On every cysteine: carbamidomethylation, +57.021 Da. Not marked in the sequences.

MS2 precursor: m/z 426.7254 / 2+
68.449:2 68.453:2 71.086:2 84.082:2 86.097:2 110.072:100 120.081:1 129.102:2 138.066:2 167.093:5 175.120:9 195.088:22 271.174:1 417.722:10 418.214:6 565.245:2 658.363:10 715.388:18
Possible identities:
* HGGQGQLR (99%)
Molecular formula: C34H57N15O11 | Calculated monoisotopic mass: 851.4362 Da | Precursor error: +0.1 ppm | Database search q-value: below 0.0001 | Protein match: Ribosomal RNA small subunit methyltransferase D (PA0370, Q9I6C4) | Protein positions: 12-19 | Organism: Pseudomonas aeruginosa | Order taken from the database: G3-Q6
Peak annotations:
68.449 2 ?
68.453 2 ?
71.086 2 ?
84.082 2 ?
86.097 2 L/I immonium
110.072 100 H immonium
120.081 1 ?
129.102 2 ?
138.066 2 ?
167.093 5 a2
175.120 9 y1
195.088 22 b2
271.174 1 y2-NH3
417.722 10 parent-H2O++
418.214 6 parent-NH3++
565.245 2 b6
658.363 10 y6
715.388 18 y7

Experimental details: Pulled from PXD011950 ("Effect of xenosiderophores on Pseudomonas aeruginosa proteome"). The specimen is from Pseudomonas aeruginosa PAO1. Conditions of this sample: strain: PAO1; material: cell lysate; medium: iron-starvation medium. The digesting enzyme was trypsin. The instrument used was Q Exactive.